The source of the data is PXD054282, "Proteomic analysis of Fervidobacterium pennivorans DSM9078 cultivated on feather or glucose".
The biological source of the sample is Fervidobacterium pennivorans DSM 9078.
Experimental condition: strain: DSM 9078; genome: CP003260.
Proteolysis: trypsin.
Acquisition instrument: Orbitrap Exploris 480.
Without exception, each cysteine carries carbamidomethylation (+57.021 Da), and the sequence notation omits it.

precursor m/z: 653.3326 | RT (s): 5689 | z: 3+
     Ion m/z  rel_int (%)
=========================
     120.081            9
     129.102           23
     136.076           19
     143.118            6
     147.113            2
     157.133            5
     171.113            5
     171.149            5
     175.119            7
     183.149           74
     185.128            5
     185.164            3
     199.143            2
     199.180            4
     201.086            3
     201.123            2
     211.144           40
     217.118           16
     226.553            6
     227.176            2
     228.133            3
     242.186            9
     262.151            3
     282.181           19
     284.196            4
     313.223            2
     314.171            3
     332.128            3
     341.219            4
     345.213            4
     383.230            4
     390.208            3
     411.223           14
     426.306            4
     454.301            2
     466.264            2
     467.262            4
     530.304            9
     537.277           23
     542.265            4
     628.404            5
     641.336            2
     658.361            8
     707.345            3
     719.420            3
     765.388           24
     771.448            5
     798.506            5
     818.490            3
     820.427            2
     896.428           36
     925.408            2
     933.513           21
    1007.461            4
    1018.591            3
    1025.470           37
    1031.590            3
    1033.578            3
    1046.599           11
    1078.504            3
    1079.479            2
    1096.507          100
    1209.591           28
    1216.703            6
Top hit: VVDYGPMYVYLQGAINR
How sure: 85%
Modifications: none
Chemical formula: C90H136N22O25S
Explained intensity: 9%
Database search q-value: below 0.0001
Protein match: Periplasmic protein involved in polysaccharide export (Ferpe_0100, H9U9R9)
Taxon: Fervidobacterium pennivorans
Neutral mass: 1956.976 Da
Cleavage: one end was not made by the enzyme
Order taken from the database: Y4-Y8, V9-Y10, G13-N16
What each peak is: 136.076 = Y immonium | 171.149 = a(2) | 175.119 = y(1) | 199.143 = b(2) | 314.171 = b(3) | 530.304 = y(5) | 641.336 = y(6)-NH3 | 658.361 = y(6) | 771.448 = y(7) | 925.408 = b(8) | 1033.578 = y(9)